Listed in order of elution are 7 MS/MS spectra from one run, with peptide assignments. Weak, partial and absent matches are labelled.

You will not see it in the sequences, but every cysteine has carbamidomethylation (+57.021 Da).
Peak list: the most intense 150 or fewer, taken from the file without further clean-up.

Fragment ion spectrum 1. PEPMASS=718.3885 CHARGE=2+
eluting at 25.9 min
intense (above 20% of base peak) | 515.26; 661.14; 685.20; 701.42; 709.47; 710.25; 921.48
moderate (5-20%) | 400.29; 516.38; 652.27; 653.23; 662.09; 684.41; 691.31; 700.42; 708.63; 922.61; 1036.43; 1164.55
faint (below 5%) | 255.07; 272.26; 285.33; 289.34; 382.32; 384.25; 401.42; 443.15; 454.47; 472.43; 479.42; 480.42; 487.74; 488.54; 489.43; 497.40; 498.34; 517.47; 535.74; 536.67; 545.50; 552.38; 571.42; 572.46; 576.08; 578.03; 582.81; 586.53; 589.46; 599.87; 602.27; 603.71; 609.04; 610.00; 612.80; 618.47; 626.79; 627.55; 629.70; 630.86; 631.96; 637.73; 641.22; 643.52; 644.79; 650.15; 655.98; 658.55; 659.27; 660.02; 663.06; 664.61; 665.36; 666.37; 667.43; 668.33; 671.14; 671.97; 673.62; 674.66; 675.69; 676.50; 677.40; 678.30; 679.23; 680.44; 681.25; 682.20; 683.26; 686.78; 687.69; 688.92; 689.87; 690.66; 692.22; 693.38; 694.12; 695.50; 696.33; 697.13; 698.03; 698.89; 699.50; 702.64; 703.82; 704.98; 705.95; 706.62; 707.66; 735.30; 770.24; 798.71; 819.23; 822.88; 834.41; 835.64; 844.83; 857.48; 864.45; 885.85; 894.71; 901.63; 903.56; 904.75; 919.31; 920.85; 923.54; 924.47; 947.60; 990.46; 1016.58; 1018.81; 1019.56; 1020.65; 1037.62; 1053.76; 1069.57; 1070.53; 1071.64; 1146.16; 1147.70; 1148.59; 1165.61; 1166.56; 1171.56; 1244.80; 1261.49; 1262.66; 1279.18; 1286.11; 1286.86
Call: AVTKPRYMQWR (possible)
Explained peaks:
mz,ion
272.26,b3
400.29,b4
401.42,b4+i
497.40,b5
602.27,y4-H2O
709.47,parent-H2O(2+)
710.25,parent-NH3(2+)
947.60,b8
1036.43,y7
1037.62,y7+i
1164.55,y8
1165.61,y8+i
1261.49,b10
1262.66,b10+i

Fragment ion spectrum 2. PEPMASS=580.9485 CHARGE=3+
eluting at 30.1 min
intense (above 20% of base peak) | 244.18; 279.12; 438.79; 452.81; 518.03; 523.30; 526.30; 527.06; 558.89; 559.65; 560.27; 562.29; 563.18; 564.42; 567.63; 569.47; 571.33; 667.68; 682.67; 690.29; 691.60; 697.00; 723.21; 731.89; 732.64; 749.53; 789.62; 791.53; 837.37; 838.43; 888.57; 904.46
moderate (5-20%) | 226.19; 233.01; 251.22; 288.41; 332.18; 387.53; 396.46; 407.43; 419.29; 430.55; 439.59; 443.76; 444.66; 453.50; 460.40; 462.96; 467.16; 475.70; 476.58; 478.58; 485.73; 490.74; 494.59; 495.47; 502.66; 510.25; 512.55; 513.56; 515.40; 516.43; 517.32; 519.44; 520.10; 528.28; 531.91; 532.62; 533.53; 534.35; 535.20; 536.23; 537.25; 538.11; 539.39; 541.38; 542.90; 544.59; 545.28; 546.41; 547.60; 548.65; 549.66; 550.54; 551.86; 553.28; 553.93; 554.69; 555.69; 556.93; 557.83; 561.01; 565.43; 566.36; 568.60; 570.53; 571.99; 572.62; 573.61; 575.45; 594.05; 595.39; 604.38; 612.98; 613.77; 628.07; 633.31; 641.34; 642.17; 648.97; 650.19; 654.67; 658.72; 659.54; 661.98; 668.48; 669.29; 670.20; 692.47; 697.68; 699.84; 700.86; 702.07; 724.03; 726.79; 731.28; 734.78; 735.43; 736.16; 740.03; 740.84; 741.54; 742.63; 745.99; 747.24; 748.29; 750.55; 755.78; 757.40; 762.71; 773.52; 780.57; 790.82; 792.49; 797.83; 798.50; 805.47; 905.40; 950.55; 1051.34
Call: YDVRQELM[+15.9949]DPAYPK (confident)
Chemical formula: C77H117N19O25S
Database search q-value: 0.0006
From protein: Macrophage metalloelastase (Mmp12, P34960)
Position in protein: 407-420
Explained peaks:
mz,ion
226.19,y2-H2O
244.18,y2
279.12,b2
419.29,y7(2+)
452.81,b7(2+)
475.70,y8(2+)
526.30,b8(2+)
534.35,b4
604.38,y10(2+)
682.67,y11(2+)
690.29,y6
731.89,y12(2+)
749.53,b12(2+)
789.62,y13(2+)
797.83,b13(2+)
837.37,y7
838.43,y7+i
904.46,b7
905.40,b7+i
950.55,y8

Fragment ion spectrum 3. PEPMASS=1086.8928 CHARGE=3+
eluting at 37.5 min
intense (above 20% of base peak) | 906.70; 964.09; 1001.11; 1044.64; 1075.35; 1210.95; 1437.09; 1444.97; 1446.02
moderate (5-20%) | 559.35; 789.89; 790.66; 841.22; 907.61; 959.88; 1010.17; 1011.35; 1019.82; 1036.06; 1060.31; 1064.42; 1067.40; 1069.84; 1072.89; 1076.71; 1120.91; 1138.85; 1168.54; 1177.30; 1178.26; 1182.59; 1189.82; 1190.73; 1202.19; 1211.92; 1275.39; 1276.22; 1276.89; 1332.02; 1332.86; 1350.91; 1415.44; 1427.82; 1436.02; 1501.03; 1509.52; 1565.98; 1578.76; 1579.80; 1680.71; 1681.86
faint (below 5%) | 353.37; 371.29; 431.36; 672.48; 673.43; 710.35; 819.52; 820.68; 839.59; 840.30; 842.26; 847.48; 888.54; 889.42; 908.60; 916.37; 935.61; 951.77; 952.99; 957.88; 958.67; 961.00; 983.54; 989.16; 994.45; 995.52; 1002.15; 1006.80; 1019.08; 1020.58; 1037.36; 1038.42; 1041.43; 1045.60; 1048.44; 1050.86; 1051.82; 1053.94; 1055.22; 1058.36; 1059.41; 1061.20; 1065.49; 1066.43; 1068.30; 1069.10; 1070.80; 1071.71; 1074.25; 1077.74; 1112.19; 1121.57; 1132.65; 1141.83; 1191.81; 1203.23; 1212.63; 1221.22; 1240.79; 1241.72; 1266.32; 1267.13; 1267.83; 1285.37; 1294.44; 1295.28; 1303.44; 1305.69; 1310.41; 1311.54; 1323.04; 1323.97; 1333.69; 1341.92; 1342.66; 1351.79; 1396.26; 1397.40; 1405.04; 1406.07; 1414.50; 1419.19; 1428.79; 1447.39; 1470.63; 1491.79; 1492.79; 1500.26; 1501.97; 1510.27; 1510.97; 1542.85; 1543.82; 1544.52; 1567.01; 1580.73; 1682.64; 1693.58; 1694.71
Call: KIEPELEGSSAVTSHDSSTNGLISFIKQQR (confident)
Chemical formula: C139H228N40O50
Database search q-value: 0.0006
From protein: Glucose-6-phosphate isomerase (Gpi, P06745)
Position in protein: 524-553
Explained peaks:
mz,ion
371.29,b3
431.36,y3
672.48,y5
839.59,b7
906.70,y7
907.61,y7+i
1010.17,y18(2+)
1019.82,y8
1044.64,y29(3+)
1141.83,b11
1177.30,b23(2+)
1189.82,y10
1190.73,y10+i
1210.95,y23(2+)
1240.79,b12
1241.72,b12+i
1275.39,y24(2+)
1332.02,y25(2+)
1405.04,y12
1406.07,y12+i
1436.02,y27-H2O(2+)
1444.97,y27(2+)
1509.52,y28(2+)
1565.98,b15 or y29(2+)
1578.76,y14
1579.80,y14+i

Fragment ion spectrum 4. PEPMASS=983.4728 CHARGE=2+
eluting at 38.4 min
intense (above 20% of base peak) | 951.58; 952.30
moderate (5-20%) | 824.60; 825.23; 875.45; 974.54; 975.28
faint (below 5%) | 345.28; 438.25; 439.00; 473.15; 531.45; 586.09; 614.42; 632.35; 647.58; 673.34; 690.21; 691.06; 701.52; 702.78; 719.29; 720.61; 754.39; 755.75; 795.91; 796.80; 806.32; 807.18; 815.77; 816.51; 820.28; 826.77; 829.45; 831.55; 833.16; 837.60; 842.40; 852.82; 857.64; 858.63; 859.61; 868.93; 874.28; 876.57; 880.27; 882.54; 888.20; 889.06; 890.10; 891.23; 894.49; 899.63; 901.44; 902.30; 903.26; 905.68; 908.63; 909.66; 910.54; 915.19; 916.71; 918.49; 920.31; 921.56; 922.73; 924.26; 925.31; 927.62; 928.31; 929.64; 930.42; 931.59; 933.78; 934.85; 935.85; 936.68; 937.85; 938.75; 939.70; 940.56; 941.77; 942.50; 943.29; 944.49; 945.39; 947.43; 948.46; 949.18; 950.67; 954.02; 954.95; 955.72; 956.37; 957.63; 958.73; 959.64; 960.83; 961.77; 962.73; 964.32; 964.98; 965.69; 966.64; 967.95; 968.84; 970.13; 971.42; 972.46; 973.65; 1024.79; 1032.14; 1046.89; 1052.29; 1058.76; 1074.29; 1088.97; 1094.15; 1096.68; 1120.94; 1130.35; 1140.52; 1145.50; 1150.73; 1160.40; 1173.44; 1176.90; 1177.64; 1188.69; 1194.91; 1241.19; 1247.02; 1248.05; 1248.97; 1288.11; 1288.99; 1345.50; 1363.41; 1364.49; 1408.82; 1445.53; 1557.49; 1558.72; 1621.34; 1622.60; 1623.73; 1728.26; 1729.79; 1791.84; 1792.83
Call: [+42.0106]-M[+15.9949]EGPLSVFGDRSTGEAVR (possible)
Explained peaks:
mz,ion
824.60,y16(2+)
875.45,y8
876.57,y8+i
973.65,y9-NH3
974.54,parent-H2O(2+)

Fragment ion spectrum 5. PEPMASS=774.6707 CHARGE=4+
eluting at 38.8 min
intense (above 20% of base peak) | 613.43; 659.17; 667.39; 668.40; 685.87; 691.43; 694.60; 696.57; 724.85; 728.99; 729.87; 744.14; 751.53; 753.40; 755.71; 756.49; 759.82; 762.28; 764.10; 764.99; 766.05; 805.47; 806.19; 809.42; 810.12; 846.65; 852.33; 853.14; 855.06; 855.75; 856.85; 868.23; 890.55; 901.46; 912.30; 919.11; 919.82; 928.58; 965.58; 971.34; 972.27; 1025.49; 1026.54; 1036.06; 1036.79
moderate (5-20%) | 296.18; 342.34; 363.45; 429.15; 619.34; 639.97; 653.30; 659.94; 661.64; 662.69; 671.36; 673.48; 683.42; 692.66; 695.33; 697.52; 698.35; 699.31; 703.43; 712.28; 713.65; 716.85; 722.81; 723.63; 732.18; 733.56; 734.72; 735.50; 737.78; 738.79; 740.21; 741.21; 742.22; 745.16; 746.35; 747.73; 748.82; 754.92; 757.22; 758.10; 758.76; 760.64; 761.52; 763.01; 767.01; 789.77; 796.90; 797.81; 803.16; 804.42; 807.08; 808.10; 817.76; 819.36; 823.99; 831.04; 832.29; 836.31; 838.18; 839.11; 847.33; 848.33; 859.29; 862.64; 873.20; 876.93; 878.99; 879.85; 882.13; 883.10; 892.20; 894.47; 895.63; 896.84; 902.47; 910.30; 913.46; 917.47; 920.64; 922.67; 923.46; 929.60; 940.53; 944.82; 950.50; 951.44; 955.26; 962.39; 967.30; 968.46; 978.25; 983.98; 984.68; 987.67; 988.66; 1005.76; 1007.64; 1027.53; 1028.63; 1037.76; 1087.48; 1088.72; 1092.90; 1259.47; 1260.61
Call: SPEDLEKLLPHKVFEGNRPTNSIVFTK (confident)
Chemical formula: C140H223N37O42
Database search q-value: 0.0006
From protein: Glucose-6-phosphate isomerase (Gpi, P06745)
Position in protein: 455-481
Explained peaks:
mz,ion
429.15,b4
667.39,y12(2+)
671.36,b6
694.60,y6 or b12(2+)
728.99,y19(3+)
732.18,y13(2+)
744.14,b13(2+)
805.47,y14(2+)
809.42,y21(3+)
855.06,y15(2+)
882.13,b15(2+)
901.46,b24(3+) or b16-H2O(2+)
912.30,b8
913.46,b8+i
919.11,y16(2+)
928.58,y24(3+)
987.67,y17(2+)
1007.64,b9-H2O
1025.49,b9
1026.54,b9+i
1036.06,y18(2+)
1092.90,y19(2+)

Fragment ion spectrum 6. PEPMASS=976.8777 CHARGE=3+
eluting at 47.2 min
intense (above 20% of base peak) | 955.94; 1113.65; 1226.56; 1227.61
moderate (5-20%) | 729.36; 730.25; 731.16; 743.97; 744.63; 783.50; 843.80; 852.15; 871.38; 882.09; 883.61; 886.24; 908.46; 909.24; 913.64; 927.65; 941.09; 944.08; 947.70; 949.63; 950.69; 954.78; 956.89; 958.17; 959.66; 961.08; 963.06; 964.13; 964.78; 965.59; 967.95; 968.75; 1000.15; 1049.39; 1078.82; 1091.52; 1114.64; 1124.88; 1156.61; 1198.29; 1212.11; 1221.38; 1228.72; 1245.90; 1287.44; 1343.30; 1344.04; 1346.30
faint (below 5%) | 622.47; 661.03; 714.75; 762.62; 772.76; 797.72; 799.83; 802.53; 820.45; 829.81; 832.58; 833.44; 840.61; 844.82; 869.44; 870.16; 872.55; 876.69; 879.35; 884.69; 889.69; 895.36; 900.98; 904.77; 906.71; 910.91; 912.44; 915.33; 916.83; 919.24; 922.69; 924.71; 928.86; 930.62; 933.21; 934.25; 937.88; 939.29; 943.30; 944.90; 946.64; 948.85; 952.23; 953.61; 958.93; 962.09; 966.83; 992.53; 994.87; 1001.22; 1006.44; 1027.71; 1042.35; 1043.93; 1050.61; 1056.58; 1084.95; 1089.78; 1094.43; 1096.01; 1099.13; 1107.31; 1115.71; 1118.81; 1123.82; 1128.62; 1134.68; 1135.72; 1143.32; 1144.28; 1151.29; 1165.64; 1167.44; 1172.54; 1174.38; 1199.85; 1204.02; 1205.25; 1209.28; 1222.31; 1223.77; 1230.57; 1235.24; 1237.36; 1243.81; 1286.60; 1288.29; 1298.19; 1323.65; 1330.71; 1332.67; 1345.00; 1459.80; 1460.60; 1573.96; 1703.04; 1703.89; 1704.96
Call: RVAESTQVLELPFKGDDITM[+15.9949]VLILPK (confident)
Chemical formula: C132H222N32O40S
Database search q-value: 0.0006
From protein: Antithrombin-III (SERPINC1, P41361)
Position in protein: 295-320
Explained peaks:
mz,ion
871.38,b8
872.55,b8+i
886.24,b16(2+)
908.46,y16(2+)
930.62,y8
964.13,y17-H2O(2+)
1000.15,b18(2+)
1113.65,b10
1114.64,b10+i
1226.56,b11
1227.61,b11+i
1323.65,b12
1330.71,y12
1343.30,b24(2+)
1703.04,y15
1703.89,y15+i

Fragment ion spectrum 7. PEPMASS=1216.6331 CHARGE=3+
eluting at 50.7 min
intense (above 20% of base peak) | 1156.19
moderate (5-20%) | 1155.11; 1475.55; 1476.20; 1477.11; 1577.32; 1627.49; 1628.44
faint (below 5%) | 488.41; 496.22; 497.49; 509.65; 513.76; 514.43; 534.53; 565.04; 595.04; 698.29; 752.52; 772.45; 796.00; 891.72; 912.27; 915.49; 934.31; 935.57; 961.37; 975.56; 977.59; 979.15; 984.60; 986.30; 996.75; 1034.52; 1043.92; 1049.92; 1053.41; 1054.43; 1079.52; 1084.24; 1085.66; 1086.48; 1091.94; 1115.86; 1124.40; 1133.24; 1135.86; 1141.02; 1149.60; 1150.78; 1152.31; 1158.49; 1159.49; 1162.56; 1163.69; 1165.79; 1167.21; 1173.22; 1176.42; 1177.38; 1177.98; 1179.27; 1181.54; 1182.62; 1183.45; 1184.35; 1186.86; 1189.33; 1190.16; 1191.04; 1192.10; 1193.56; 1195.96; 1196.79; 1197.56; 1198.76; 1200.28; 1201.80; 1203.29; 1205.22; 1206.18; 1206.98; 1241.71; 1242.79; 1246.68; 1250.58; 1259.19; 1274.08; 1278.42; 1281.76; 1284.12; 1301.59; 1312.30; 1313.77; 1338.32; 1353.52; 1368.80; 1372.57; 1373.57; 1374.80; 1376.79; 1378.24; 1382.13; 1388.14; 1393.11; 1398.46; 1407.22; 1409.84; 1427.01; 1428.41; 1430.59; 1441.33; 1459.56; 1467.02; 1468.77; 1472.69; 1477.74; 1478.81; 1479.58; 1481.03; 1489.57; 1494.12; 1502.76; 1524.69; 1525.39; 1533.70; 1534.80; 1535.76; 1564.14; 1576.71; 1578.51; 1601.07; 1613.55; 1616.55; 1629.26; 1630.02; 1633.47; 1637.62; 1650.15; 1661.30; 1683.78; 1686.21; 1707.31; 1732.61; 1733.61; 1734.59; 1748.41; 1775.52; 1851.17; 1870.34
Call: LAPITSDPTEAAAVGAVEASFKCCSGAIIVLTKSGR (probable)
Chemical formula: C157H263N43O52S2
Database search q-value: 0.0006
From protein: Pyruvate kinase PKM (Pkm, P52480)
Position in protein: 401-436
Explained peaks:
mz,ion
1155.11,y34(3+)
1156.19,y22(2+)
1179.27,y35(3+)
1201.80,y12
1476.20,y29(2+)
1533.70,y30(2+)
1627.49,y32(2+)

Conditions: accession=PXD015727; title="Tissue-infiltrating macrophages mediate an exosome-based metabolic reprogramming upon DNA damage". The sample comes from Mus musculus. Experimental condition: run type: fraction series; material: bone marrow-derived macrophage conditioned medium; medium: serum-free medium; time: 24 hours culture; extract: SDS-PAGE gel slices, in-gel trypsin digest. The proteins underwent trypsin digestion. For these measurements the instrument was LTQ Orbitrap. Fragment tolerance: 0.5 m/z.